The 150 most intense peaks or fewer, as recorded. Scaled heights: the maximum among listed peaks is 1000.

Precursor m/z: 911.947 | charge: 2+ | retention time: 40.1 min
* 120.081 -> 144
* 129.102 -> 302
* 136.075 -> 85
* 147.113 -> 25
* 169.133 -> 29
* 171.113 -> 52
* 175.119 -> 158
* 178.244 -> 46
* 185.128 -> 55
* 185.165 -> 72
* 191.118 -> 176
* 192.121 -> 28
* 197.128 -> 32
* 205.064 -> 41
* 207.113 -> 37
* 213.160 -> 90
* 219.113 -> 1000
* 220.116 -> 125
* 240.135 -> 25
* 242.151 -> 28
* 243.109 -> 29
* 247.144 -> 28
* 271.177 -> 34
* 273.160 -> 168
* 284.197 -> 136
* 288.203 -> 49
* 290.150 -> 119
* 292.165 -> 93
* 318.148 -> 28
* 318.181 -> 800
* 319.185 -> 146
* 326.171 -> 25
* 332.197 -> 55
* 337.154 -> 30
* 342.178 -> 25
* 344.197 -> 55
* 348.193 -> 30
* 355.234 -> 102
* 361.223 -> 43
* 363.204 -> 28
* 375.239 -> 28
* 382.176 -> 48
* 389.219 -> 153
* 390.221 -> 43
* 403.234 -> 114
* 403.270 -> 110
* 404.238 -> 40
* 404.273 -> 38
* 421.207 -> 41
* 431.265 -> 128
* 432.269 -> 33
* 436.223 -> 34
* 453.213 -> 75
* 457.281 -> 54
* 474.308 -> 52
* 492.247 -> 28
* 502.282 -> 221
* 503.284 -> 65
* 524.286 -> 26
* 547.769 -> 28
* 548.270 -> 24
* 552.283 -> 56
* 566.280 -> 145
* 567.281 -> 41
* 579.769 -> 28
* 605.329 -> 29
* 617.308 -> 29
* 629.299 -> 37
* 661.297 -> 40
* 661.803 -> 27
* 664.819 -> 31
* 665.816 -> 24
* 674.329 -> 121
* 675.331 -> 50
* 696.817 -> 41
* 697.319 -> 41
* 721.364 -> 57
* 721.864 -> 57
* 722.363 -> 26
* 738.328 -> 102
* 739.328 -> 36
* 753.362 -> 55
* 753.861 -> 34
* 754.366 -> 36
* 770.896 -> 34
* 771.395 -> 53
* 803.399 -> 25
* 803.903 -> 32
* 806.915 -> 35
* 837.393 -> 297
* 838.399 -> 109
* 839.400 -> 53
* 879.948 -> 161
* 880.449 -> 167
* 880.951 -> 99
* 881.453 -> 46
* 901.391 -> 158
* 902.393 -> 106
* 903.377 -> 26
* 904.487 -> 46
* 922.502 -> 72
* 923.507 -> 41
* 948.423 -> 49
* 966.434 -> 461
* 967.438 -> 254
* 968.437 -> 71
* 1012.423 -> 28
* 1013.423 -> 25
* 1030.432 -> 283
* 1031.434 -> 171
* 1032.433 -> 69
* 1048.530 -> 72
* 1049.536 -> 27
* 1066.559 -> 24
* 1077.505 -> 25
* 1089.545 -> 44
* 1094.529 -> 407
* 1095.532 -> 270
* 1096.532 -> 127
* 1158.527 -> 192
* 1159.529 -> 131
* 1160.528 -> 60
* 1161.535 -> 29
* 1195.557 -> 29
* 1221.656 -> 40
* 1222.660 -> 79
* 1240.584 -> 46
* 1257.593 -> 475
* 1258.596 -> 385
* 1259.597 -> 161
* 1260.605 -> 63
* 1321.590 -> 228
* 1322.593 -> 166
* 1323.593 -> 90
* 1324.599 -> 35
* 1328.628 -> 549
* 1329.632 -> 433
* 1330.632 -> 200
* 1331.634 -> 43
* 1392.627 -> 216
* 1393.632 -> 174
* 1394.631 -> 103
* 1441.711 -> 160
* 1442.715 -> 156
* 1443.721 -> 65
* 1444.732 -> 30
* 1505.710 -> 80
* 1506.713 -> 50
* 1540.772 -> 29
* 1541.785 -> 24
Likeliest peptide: FAVIAYKEYGDMM(ox)LR (confidence 0.65); else FAVIAYKEYGDM(ox)MLR (confidence 0.30)
Observed mass: 1821.879 Da
Labelled peaks (top candidate): y1 at 175.119, y2 at 288.203, y4 at 566.280, y6 at 738.328, y7 at 901.391, y8 at 1030.432, y9 at 1158.527, y9²⁺ at 579.769, y10 at 1321.590, y10²⁺ at 661.297, y11 at 1392.627, y11²⁺ at 696.817, y12 at 1505.710, y12²⁺ at 753.362, b2 at 219.113, b3 at 318.181, b4 at 431.265, b8 at 922.502, y2-NH3 at 271.177, y4-CH4SO at 502.282, y4-H2O at 548.270, y5-CH4SO at 617.308, y6-CH4SO at 674.329, y7-CH4SO at 837.393, y8-CH4SO at 966.434, y8-H2O at 1012.423, y9-CH4SO at 1094.529, y9-CH4SO²⁺ at 547.769, y10-CH4SO at 1257.593, y10-CH4SO²⁺ at 629.299, y11-CH4SO at 1328.628, y11-CH4SO²⁺ at 664.819, y12-CH4SO at 1441.711, y12-CH4SO²⁺ at 721.364, y13-CH4SO at 1540.772, b8-H2O at 904.487, b11-NH3 at 1240.584, a2 at 191.118, a4 at 403.270, precursor-CH4SO²⁺ at 879.948, int AV at 171.113, int IA at 185.128, int VI-CO at 185.165, int VI at 213.160, int AVI at 284.197, int YK at 292.165, int IAY at 348.193, int AVIA at 355.234, int AYK at 363.204, int YKE at 421.207, int AYKE at 492.247, F immonium at 120.081, Y immonium at 136.075, a2 13C at 192.121, b2 13C at 220.116, b3 13C at 319.185, a4 13C at 404.273, b4 13C at 432.269, y4-CH4SO 13C at 503.284, y4 13C at 567.281, y10²⁺ 13C at 661.803, y6-CH4SO 13C at 675.331, y11²⁺ 13C at 697.319, y12-CH4SO²⁺ 13C at 721.864, y12-CH4SO²⁺ 13C2 at 722.363, y6 13C at 739.328, y12²⁺ 13C at 753.861, y12²⁺ 13C2 at 754.366, y7-CH4SO 13C at 838.399, y7-CH4SO 13C2 at 839.400, precursor-CH4SO²⁺ 13C at 880.449, precursor-CH4SO²⁺ 13C2 at 880.951, precursor-CH4SO²⁺ 13C3 at 881.453, y7 13C at 902.393, b8 13C at 923.507, y8-CH4SO 13C at 967.438, y8-CH4SO 13C2 at 968.437, y8-H2O 13C at 1013.423, y8 13C at 1031.434, y8 13C2 at 1032.433, y9-CH4SO 13C at 1095.532, y9-CH4SO 13C2 at 1096.532, y9 13C at 1159.529, y9 13C2 at 1160.528, y9 13C3 at 1161.535, y10-CH4SO 13C at 1258.596, y10-CH4SO 13C2 at 1259.597, y10-CH4SO 13C3 at 1260.605, y10 13C at 1322.593, y10 13C2 at 1323.593, y10 13C3 at 1324.599, y11-CH4SO 13C at 1329.632, y11-CH4SO 13C2 at 1330.632, y11-CH4SO 13C3 at 1331.634, y11 13C at 1393.632, y11 13C2 at 1394.631, y12-CH4SO 13C at 1442.715, y12-CH4SO 13C2 at 1443.721, y12-CH4SO 13C3 at 1444.732, y12 13C at 1506.713, y13-CH4SO 13C at 1541.785

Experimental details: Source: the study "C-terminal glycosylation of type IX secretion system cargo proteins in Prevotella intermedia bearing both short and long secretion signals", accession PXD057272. organism=Prevotella intermedia ATCC 25611 = DSM 20706. Recorded for this sample: strain: ATCC 25611; medium: brain-heart infusion and tryptic soy broth with hemin, vitamin K and cysteine; time: 24 h growth. The protease used was trypsin. MS instrument: Orbitrap Fusion Lumos.